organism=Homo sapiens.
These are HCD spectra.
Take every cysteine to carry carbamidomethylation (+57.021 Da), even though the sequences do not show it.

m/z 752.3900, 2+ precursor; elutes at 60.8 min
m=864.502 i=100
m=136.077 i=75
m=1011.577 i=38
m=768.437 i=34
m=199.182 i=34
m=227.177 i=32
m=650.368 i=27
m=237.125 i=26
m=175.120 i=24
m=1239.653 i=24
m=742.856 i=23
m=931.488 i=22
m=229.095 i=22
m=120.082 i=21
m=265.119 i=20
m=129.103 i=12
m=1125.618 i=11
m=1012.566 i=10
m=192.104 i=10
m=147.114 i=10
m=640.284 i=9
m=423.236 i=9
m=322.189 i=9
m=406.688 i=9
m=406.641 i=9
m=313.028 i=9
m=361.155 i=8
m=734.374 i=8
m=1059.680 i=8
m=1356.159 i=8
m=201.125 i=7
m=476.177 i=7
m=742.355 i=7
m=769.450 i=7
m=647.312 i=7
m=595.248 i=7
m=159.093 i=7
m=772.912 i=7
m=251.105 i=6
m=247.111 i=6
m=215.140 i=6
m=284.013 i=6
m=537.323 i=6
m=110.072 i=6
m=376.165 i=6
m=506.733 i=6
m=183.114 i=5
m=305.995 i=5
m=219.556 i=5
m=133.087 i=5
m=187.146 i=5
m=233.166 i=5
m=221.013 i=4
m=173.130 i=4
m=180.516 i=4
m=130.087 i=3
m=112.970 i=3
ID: YTNNFITNLTFR
Posterior probability: 0.99
Competing matches: none in contention
Formula: C69H102N18O20
Precursor error: +9.1 ppm
Bond coverage: 8 of 11
Stretches of unproven order: Y1-T2, I6-T7, N8-L9
What each peak is: y7 at 864.502, immonium Y at 136.077, y8 at 1011.577, y5 at 650.368, a2 at 237.125, y1 at 175.120, y10 at 1239.653, internal NN at 229.095, immonium F at 120.082, b2 at 265.119, y9 at 1125.618, b5 at 640.284, y3 at 423.236, y2 at 322.189, b3-H2O at 361.155, y6-NH3 at 734.374, b4-NH3 at 476.177, b2-H2O at 247.111, internal IT at 215.140, internal NNF at 376.165, internal IT-CO at 187.146